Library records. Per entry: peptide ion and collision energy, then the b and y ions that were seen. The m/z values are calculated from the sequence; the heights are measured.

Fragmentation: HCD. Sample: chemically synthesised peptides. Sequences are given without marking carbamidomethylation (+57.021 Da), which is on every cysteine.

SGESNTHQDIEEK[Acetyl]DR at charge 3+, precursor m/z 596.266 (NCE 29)
145.06; 25 "b2"
175.12; 11 "y1"
274.10; 12 "b3"
460.25; 12 "y3"
478.69; 5 "b9++"
589.29; 27 "y4"
606.29; 24 "y9++"
656.81; 17 "y10++"
713.83; 18 "y11++"
718.34; 45 "y5"
757.35; 100 "y12++"
821.87; 37 "y13++"
831.42; 4 "y6"
850.38; 53 "y14++"
946.45; 15 "y7"
956.37; 5 "b9"
1074.51; 13 "y8"

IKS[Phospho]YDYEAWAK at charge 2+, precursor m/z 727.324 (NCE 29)
147.11; 31 "y1"
218.15; 47 "y2"
242.19; 100 "b2"
404.23; 33 "y3"
409.18; 5 "b3"
475.27; 34 "y4"
525.71; 2 "b8++"
604.31; 15 "y5"
618.75; 2 "b9++"
670.78; 89 "y10++"
767.37; 36 "y6"
850.34; 2 "b6"
882.40; 36 "y7"
979.38; 5 "b7"
1045.46; 50 "y8"
1050.42; 11 "b8"
1212.46; 75 "y9"
1236.50; 6 "b9"
1307.53; 4 "b10"

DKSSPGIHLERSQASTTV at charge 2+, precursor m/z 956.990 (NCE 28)
331.16; 11 "b3"
418.19; 18 "b4"
614.82; 9 "y11++"
685.35; 19 "b7"
718.37; 20 "b13++"
748.40; 54 "y14++"
753.89; 43 "b14++"
791.91; 38 "y15++"
797.40; 31 "b15++"
822.41; 14 "b8"
835.43; 58 "y16++"
847.93; 42 "b16++"
849.44; 15 "y8"
898.45; 79 "b17++"
899.48; 100 "y17++"
935.49; 22 "b9"
978.49; 23 "y9"
1091.57; 21 "y10"
1228.63; 47 "y11"
1495.79; 22 "y14"

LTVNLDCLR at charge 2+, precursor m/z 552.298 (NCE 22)
175.12; 8 "y1"
215.14; 63 "b2"
288.20; 4 "y2"
314.21; 3 "b3"
395.70; 3 "y6++"
428.25; 16 "b4"
445.23; 61 "y7++"
448.23; 13 "y3"
495.76; 19 "y8++"
541.33; 11 "b5"
563.26; 70 "y4"
656.36; 4 "b6"
676.34; 38 "y5"
790.39; 100 "y6"
816.39; 1 "b7"
889.46; 92 "y7"
929.48; 1 "b8"
990.50; 17 "y8"

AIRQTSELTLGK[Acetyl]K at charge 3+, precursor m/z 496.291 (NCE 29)
147.11; 22 "y1"
185.13; 5 "b2"
244.17; 16 "y4++"
294.69; 3 "y5++"
317.22; 13 "y2"
329.19; 3 "b6++"
374.24; 80 "y3"
393.71; 9 "b7++"
450.25; 6 "b8++"
469.29; 3 "b4"
487.32; 61 "y4"
500.77; 12 "b9++"
570.34; 15 "b5"
588.37; 86 "y5"
651.87; 13 "y11++"
657.37; 16 "b6"
701.46; 28 "y6"
786.41; 100 "b7"
830.50; 11 "y7"
899.49; 23 "b8"
917.53; 4 "y8"
1000.54; 9 "b9"

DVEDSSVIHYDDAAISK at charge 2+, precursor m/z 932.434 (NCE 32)
147.11; 25 "y1"
215.10; 48 "b2"
234.14; 100 "y2"
344.15; 19 "b3"
347.23; 26 "y3"
418.27; 12 "y4"
459.17; 24 "b4"
489.30; 25 "y5"
510.24; 12 "y9++"
546.20; 13 "b5"
566.79; 7 "y10++"
604.33; 13 "y6"
616.32; 2 "y11++"
633.24; 10 "b6"
659.84; 5 "y12++"
688.29; 4 "b12++"
703.35; 18 "y13++"
719.36; 17 "y7"
723.80; 4 "b13++"
732.30; 8 "b7"
759.32; 4 "b14++"
760.86; 9 "y14++"
825.39; 13 "y15++"
845.39; 6 "b8"
874.92; 5 "y16++"
882.42; 39 "y8"
982.45; 18 "b9"
1019.48; 66 "y9"
1132.56; 41 "y10"
1145.51; 8 "b10"
1231.63; 8 "y11"
1260.54; 7 "b11"
1318.66; 10 "y12"
1375.56; 14 "b12"
1405.70; 7 "y13"
1446.60; 14 "b13"
1517.64; 35 "b14"
1520.72; 7 "y14"
1630.72; 11 "b15"
1649.77; 4 "y15"
1717.76; 2 "b16"

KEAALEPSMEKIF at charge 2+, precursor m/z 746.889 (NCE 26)
258.14; 6 "b2"
279.17; 11 "y2"
329.18; 4 "b3"
400.22; 5 "b4"
407.27; 6 "y3"
513.30; 13 "b5"
536.31; 2 "y4"
543.76; 1 "b10++"
607.81; 11 "b11++"
642.35; 32 "b6"
664.35; 100 "b12++"
739.40; 2 "b7"
826.43; 3 "b8"
851.43; 20 "y7"
957.47; 8 "b9"
980.48; 6 "y8"
1086.51; 22 "b10"
1093.56; 3 "y9"
1164.60; 2 "y10"
1214.61; 11 "b11"
1235.63; 5 "y11"
1364.68; 3 "y12"

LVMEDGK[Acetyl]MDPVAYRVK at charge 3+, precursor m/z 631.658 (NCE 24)
213.16; 15 "b2"
344.20; 1 "b3"
416.76; 6 "y7++"
565.35; 1 "y4"
636.38; 4 "y5"
653.35; 6 "y11++"
710.87; 14 "y12++"
775.39; 20 "y13++"
832.50; 10 "y7"
840.91; 100 "y14++"
890.44; 11 "y15++"
947.53; 2 "y8"
1061.46; 1 "b9"
1078.57; 2 "y9"

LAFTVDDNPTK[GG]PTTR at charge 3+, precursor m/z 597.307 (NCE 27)
175.12; 2 "y1"
185.13; 32 "b2"
237.64; 4 "y4++"
276.17; 1 "y2"
332.20; 5 "b3"
358.71; 2 "y5++"
377.21; 2 "y3"
433.24; 4 "b4"
457.76; 28 "y7++"
474.27; 100 "y4"
514.78; 6 "y8++"
572.29; 3 "y9++"
629.80; 13 "y10++"
679.34; 22 "y11++"
716.40; 14 "y5"
729.86; 19 "y12++"
803.40; 27 "y13++"
817.45; 9 "y6"
838.92; 9 "y14++"
876.41; 2 "b8"
914.51; 44 "y7"
1028.55; 9 "y8"
1143.58; 6 "y9"
1258.60; 10 "y10"
1357.67; 2 "y11"